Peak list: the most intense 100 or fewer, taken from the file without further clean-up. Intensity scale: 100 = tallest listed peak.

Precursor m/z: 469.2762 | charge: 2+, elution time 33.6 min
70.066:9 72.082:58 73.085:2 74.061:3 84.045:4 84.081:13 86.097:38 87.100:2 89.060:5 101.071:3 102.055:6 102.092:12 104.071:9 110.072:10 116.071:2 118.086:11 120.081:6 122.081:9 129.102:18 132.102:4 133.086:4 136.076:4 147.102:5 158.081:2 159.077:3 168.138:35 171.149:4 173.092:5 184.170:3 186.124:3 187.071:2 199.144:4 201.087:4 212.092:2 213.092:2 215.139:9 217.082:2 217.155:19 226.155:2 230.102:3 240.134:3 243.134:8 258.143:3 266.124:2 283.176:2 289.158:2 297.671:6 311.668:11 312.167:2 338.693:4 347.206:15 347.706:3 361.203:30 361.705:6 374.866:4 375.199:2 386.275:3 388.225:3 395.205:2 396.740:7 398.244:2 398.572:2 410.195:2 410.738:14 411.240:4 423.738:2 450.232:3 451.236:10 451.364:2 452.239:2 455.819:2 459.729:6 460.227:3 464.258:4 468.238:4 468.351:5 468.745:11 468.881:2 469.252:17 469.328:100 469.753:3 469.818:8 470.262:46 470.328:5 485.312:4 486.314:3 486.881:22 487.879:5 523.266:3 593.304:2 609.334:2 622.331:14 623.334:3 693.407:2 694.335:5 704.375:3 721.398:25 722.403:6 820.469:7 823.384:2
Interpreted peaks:
y1: 118.086
y2: 217.155
b2: 258.143
b3: 395.205
b4: 523.266
b5: 622.331
b5++: 311.668
b6: 721.398
b6++: 361.203
b7: 820.469
b7++: 410.738
y2-H2O: 199.144
b2-H2O: 240.134
b6-NH3: 704.375
a6: 693.407
immonium V: 72.082
immonium E-H2O: 84.045
immonium K-NH3: 84.081
immonium Q: 101.071
immonium E: 102.055
immonium H: 110.072
immonium V 13C: 73.085
b5++ 13C: 312.167
b6++ 13C: 361.705
b7++ 13C: 411.240
b5 13C: 623.334
b6 13C: 722.403
Likeliest peptide: KEHQVVVV
Confidence: 99%
Mass error: -1.5 ppm; Share of listed intensity explained: 33%; Bond coverage: 6 of 7; Source protein: Probable ATP-dependent RNA helicase DHX34 (DHX34, Q14147); Residues: 176-183; Species: Homo sapiens; Residues the ladder does not order: K1-E2

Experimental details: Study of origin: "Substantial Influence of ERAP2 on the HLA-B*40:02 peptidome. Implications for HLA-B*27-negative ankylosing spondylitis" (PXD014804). The specimen is from Homo sapiens. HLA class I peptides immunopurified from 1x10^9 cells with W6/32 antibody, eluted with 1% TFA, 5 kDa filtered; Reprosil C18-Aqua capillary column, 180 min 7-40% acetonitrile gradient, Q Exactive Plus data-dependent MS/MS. Recorded for this sample: strain: HMy2.C1R transfected with HLA-B*40:02; material: B lymphoblastoid cells; extract: HLA class I-bound peptides (W6/32 immunoaffinity, acid elution). Was there a digestion step? No, the peptides were measured without protease treatment. Fragmentation by HCD.